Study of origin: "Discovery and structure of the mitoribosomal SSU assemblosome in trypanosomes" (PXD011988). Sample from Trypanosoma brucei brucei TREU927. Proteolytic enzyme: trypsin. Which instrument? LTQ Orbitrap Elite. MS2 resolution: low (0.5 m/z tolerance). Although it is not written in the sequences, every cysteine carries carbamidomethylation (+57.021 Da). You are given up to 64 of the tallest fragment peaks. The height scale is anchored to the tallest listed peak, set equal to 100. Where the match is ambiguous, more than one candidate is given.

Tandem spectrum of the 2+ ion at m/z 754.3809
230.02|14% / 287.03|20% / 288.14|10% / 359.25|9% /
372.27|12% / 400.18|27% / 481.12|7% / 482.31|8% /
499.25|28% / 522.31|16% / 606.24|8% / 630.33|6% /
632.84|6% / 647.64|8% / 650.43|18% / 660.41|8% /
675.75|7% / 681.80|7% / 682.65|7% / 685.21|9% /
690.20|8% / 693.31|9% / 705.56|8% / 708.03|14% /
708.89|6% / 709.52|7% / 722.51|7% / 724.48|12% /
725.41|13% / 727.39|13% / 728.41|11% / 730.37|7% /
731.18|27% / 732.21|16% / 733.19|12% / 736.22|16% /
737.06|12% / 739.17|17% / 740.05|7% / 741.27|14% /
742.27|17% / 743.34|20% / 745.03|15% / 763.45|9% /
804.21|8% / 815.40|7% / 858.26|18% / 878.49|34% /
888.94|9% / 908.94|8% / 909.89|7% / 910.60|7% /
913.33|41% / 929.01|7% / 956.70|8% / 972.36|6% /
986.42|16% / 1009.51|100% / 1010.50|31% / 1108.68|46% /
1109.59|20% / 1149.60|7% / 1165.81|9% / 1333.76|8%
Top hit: NDGLVMDIQYAIR, very high
Modifications: none | Chemical formula: C65H106N18O21S | Precursor mass error: -1.9 ppm | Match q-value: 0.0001 | Protein match: Uncharacterized protein (Tb08.5H5.480, Q57UJ2) | Position in protein: 1385-1397 | Protein's organism: Trypanosoma brucei | Neutral mass: 1506.747 Da | Order not shown by the fragments: N1-D2, A11-I12
What each peak is: 359.25 = y3+; 522.31 = y4+; 650.43 = y5+; 763.45 = y6+; 878.49 = y7+; 1009.51 = y8+; 1108.68 = y9+; 230.02 = b2+; 287.03 = b3+; 400.18 = b4+; 499.25 = b5+; 630.33 = b6+; 858.26 = b8+; 986.42 = b9+; 1149.60 = b10+; 1333.76 = b12+; 481.12 = b5-H2O+; 482.31 = b5-NH3+; 727.39 = b7-H2O+; 372.27 = a4+; 1010.50 = y8+ M+1; 1109.59 = y9+ M+1